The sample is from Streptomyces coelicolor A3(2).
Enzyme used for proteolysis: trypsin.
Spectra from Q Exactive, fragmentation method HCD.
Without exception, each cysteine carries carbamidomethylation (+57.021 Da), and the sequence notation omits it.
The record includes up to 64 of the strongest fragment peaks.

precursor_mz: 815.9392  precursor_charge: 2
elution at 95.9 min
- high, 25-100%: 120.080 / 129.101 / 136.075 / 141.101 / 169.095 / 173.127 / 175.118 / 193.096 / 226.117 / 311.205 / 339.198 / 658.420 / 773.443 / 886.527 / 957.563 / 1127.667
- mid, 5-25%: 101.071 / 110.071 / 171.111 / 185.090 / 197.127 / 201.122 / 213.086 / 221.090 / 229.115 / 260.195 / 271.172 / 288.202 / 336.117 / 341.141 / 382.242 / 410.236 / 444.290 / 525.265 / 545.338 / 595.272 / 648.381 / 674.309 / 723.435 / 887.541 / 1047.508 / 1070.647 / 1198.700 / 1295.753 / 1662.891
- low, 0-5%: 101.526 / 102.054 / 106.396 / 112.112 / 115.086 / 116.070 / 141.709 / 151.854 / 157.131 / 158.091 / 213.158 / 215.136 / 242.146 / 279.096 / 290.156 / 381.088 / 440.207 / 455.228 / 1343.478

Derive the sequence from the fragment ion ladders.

Precursor at m/z 815.9392 and 2+, hence neutral mass 1629.864 Da.

In the y series, reading runs from the C-terminus and begins at water plus a proton (19.018):
y1 175.118: +156.100 = R
y2 288.202: +113.084 = L/I
y ion 444.290: +156.088 = a gap that may be R, or G + V (this step gives no order)
y ion 545.338: +101.048 = T
y ion 658.420: +113.082 = L/I
y ion 773.443: +115.023 = D
y ion 886.527: +113.084 = L/I
y ion 957.563: +71.036 = A
y ion 1070.647: +113.084 = L/I
y ion 1127.667: +57.020 = G
y ion 1198.700: +71.033 = A
y ion 1295.753: +97.053 = P
The whole peptide (MH+) lies 335.12 above the last y ion, matching a stretch that the mass alone does not identify

Reading the b ions from the N-terminus, with a proton (1.007) as the start:
b2 221.090: +220.083 = a gap that may be G + Y (this step gives no order)
b3 336.117: +115.027 = D
b ion 674.309: +338.192 = a stretch that the mass alone does not identify

That gives (220.083 Da)DPAGLALDLT(156.088 Da)LR; these steps do not settle the rest. L stands for leucine or isoleucine, which have the same mass.

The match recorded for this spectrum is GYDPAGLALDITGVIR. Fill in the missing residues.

220.083 Da is GY, whose residues add up to 220.085.
156.088 Da is GV, whose residues add up to 156.090.
Calculated mass 1629.873 Da; observed 1629.864 Da.

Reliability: 99%
Assignments: 175.118 -> y(1) +R | 288.202 -> y(2) +I | 444.290 -> y(4) +GV | 545.338 -> y(5) +T | 658.420 -> y(6) +I | 773.443 -> y(7) +D | 886.527 -> y(8) +L | 957.563 -> y(9) +A | 1070.647 -> y(10) +L | 1127.667 -> y(11) +G | 1198.700 -> y(12) +A | 1295.753 -> y(13) +P | 648.381 -> y(13)^2+ | 221.090 -> b(2) +GY | 336.117 -> b(3) +D | 674.309 -> b(7) | 158.091 -> y(1)-17 | 271.172 -> y(2)-17 | 193.096 -> a(2) | 141.101 -> int PA-28 | 169.095 -> int PA | 171.111 -> int GL | 185.090 -> int DP-28 | 197.127 -> int IT-18 | 201.122 -> int LD-28 | 213.086 -> int DP | 213.158 -> int VI | 215.136 -> int IT | 226.117 -> int PAG | 229.115 -> int LD | 242.146 -> int AGL | 279.096 -> int YD | 339.198 -> int PAGL | 341.141 -> int DPAG | 410.236 -> int PAGLA | 136.075 -> imm. Y